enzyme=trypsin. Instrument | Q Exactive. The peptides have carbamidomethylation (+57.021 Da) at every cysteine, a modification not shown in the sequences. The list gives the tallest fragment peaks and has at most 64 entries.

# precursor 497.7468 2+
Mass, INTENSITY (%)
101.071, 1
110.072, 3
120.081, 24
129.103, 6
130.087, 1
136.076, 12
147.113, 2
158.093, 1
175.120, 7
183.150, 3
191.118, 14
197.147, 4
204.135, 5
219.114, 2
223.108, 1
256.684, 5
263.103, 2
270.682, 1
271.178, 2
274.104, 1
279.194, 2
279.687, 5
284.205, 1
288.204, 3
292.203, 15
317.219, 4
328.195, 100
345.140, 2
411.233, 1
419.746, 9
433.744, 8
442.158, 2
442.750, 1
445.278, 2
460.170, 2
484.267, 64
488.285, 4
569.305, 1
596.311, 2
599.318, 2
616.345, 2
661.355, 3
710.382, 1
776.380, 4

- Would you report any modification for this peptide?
  No modification to report.

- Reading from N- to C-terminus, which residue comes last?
  Lysine, K.

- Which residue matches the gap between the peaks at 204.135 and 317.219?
  The difference is 113.084, which corresponds to leucine or isoleucine (L/I), residue mass 113.084.

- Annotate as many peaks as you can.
    120.08 imm F
  129.10 y1-H2O
  130.09 y1-NH3
  147.11 y1
  191.12 a2
  204.14 y2
  219.11 b2
  317.22 y3
  445.28 y5
  661.36 y7
  776.38 y8

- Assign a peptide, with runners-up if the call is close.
  * AFDSEGAIGK: confident, 99%

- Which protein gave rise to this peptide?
  Uncharacterized protein (NCU06597, Q7S9R8), residues 41 to 50.

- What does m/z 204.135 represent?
  Peak at m/z 204.135, assigned y2: the last 2 residues (GK), charge 1+.

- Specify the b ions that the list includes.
  b2.

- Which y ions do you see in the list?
  y1, y2, y3, y5, y7 and y8.